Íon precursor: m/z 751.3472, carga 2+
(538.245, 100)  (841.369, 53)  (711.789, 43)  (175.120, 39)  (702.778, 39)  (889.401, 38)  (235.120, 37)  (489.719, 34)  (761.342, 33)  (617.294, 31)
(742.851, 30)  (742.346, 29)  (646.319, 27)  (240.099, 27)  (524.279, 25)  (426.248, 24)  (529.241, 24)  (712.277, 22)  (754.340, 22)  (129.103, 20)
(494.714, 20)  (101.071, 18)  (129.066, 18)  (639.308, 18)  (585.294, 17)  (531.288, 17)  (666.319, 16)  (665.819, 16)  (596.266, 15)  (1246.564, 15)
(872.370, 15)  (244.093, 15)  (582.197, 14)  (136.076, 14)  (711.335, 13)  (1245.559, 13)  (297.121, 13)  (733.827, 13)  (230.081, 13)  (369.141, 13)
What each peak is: 101.071: a1, 175.120: y1, 240.099: b2-NH3, 369.141: b3-NH3, 531.288: y4, 596.266: b5-NH3, 646.319: y5, 742.346: precursor-H2O++, 742.851: precursor-H2O++ iso1, 761.342: y6, 872.370: y7-NH3, 889.401: y7, 1245.559: y10, 1246.564: y10 iso1
Top hit: QQENLQDDQVER (confident, 99%)
Formula: C59H96N20O26
Calculated monoisotopic mass: 1500.6805 Da
Matched intensity: 33%
Backbone bonds with an ion: 6 of 11
Protein match: DNA polymerase delta catalytic subunit (PolD1, P54358)
Residues: 617-628

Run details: The sample analysed here came from Drosophila melanogaster. Digestion of the proteins employed trypsin. MS2 spectra: HCD, acquired on Q Exactive.